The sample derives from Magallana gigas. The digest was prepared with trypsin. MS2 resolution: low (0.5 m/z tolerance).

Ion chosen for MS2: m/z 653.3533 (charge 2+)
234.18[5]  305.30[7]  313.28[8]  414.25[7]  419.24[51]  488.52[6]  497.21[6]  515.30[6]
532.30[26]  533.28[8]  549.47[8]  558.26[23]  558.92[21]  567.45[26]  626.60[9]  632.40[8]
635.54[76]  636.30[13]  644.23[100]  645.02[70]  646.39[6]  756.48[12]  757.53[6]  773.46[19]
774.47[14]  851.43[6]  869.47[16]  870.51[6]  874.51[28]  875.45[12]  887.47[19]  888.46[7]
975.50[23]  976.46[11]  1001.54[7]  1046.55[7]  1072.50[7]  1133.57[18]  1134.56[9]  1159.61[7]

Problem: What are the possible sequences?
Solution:
  TASATTQLINASK, 99%

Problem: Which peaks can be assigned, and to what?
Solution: parent-H2O(2+) 644.23 | y4 419.24 | y8 874.51 | y5 532.30 | y11(2+) 567.45 | y11-H2O(2+) 558.26 | y9 975.50 | y7 773.46 | b9 887.47 | y11 1133.57 | b9-H2O 869.47 | y8 M+1 875.45 | b8-H2O or y7-NH3 756.48 | y9 M+1 976.46 | y11 M+1 1134.56 | b6 533.28 | b4-H2O 313.28 | b5-H2O 414.25 | y3 305.30 | b9 M+1 888.46 | b12 1159.61 | b11 1072.50 | b10 1001.54 | y10 1046.55 | y9(2+) 488.52 | y2 234.18

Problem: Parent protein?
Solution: Talin-1 (A0A8W8NQ89), residues 911 to 923 (shared; other genes: 11).